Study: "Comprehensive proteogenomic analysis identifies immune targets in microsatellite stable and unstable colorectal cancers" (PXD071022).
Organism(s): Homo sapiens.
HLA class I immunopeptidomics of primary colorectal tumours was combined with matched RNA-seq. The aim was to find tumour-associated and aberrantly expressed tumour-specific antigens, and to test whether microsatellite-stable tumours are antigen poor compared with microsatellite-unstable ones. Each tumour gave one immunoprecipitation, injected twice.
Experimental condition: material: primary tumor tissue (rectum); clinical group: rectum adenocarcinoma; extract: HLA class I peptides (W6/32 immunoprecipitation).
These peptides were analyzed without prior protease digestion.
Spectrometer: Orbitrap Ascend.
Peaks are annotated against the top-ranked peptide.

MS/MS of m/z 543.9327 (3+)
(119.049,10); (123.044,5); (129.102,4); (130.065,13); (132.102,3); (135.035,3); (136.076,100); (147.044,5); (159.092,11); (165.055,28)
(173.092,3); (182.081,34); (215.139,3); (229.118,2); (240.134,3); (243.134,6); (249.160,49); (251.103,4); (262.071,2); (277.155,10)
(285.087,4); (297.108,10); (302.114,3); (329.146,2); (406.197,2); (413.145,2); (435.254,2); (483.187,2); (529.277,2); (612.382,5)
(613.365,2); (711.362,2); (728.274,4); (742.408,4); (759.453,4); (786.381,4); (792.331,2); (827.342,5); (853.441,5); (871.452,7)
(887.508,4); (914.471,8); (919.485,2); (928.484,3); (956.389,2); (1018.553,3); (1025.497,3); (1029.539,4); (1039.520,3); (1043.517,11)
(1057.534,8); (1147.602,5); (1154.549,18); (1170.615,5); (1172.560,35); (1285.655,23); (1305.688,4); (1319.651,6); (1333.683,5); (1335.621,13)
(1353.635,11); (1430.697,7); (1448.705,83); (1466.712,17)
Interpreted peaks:
m/z 136.076: immonium Y
m/z 1448.705: b11
m/z 249.160: a2
m/z 182.081: y1
m/z 1466.712: y11
m/z 1335.621: y10-H2O
m/z 1353.635: y10
m/z 159.092: immonium W
m/z 277.155: b2
m/z 297.108: y2
m/z 1430.697: b11-H2O
m/z 243.134: int LE
m/z 1147.602: b9
m/z 1333.683: b10
m/z 1305.688: a10
m/z 302.114: int WD
m/z 1018.553: b8
m/z 215.139: int LE-CO
m/z 483.187: y3
m/z 919.485: b7
m/z 406.197: b3
m/z 229.118: int VE
Call: YLEEKKQVEWDY (almost certain, 99%)
Mods: none
Theoretical neutral mass: 1628.7722 Da
Precursor error: +2.5 ppm
Cleavages seen: 8 of 11
Protein match: Guanylate-binding protein 4 (GBP4, Q96PP9)
Organism: Homo sapiens